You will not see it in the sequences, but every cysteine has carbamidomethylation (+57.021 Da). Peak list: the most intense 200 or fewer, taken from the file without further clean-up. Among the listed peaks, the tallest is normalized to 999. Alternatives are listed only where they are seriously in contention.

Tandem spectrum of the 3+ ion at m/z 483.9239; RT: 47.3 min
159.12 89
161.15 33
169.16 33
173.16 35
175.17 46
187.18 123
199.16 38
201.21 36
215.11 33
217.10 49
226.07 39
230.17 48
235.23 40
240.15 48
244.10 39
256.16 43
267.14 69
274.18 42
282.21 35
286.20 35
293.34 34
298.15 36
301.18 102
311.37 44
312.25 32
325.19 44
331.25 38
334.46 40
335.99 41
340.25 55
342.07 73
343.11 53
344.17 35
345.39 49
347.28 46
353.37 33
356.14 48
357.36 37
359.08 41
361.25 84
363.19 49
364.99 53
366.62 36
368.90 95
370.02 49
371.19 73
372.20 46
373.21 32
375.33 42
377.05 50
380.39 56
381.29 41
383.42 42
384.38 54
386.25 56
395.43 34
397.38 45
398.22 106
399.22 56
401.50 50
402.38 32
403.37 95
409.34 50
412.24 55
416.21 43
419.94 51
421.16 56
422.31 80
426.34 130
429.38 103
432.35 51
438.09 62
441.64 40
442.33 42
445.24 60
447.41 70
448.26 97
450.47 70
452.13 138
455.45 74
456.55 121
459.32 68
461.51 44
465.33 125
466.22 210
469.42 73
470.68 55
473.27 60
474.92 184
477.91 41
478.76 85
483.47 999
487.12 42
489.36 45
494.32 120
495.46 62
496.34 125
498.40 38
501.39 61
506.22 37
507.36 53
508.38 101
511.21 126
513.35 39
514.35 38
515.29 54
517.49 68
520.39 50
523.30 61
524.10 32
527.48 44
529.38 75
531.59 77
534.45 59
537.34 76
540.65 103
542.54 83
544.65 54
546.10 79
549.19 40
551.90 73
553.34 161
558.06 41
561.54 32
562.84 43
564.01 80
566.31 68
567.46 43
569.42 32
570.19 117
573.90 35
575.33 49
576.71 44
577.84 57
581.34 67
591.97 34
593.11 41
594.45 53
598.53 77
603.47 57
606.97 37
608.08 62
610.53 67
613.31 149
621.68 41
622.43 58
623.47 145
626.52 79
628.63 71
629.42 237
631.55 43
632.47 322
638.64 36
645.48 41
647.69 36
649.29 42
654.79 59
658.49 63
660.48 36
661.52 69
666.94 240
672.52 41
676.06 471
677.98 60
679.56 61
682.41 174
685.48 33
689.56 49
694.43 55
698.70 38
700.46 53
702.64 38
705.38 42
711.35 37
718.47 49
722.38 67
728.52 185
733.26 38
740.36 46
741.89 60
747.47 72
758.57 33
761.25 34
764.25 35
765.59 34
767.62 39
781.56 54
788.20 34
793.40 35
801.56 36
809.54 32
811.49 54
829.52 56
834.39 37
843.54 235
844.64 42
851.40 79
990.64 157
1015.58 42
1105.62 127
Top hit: VSGTDFDVSLKGPK
Reliability: 0.99
Formula: C64H104N16O22 | Monoisotopic mass: 1448.7511 Da | Share of listed intensity explained: 18% | Cleavages seen: 9 of 13 | Residues the ladder does not order: G3-T4, S9-L10, G12-K14
Peak annotations: 301.18 -> y3 +GPK; 429.38 -> y4 +K; 629.42 -> y6 +SL; 728.52 -> y7 +V; 364.99 -> y7^2+; 843.54 -> y8 +D; 990.64 -> y9 +F; 1105.62 -> y10 +D; 553.34 -> y10^2+; 632.47 -> y12^2+ +GT; 676.06 -> y13^2+ +S; 187.18 -> b2 +VS; 722.38 -> b7; 575.33 -> b11^2+; 169.16 -> b2-H2O; 159.12 -> a2; 844.64 -> y8 13C

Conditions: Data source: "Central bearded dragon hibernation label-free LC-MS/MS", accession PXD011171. Organism(s): Pogona vitticeps. The proteins underwent trypsin digestion. The instrument was Orbitrap Fusion Lumos. MS2 resolution: low (0.5 m/z tolerance).